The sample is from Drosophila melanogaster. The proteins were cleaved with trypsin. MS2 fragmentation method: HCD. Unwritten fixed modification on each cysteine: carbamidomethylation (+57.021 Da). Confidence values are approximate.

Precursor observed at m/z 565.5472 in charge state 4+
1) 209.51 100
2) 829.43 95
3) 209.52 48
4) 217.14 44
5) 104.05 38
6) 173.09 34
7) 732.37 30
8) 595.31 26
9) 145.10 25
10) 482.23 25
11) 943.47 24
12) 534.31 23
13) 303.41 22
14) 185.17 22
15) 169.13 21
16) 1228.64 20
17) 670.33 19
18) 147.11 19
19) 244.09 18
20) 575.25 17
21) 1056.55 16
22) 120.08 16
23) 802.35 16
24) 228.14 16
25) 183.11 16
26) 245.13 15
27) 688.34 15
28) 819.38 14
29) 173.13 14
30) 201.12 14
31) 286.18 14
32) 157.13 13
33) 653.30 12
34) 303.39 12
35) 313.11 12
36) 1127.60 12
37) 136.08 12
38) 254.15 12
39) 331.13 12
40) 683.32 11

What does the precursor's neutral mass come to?
(m/z − 1.00728) × 4 = 2258.160 Da.

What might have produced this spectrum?
IMNESLMLVTALNPHIGYDK
Reliability: 0.99

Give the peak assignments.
[(104.05, "immonium M"), (136.08, "immonium Y"), (145.10, "internal TA-CO"), (147.11, "y1"), (173.09, "internal TA"), (173.13, "internal SL-CO"), (183.11, "internal SL-H2O"), (201.12, "internal SL"), (217.14, "a2"), (228.14, "internal LN"), (244.09, "internal NE"), (245.13, "b2"), (286.18, "internal TAL"), (313.11, "internal NES-H2O"), (331.13, "internal NES"), (482.23, "y4"), (575.25, "b5"), (595.31, "y5"), (670.33, "b6-H2O"), (683.32, "internal PHIGYD"), (688.34, "b6"), (732.37, "y6"), (802.35, "b7-NH3"), (819.38, "b7"), (829.43, "y7"), (943.47, "y8"), (1056.55, "y9"), (1228.64, "y11")]

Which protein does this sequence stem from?
fumarate hydratase (Fum2, Q9W3X5), residues 442 to 461; it is shared, with other genes numbering 1.

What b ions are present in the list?
b2, b5, b6 and b7.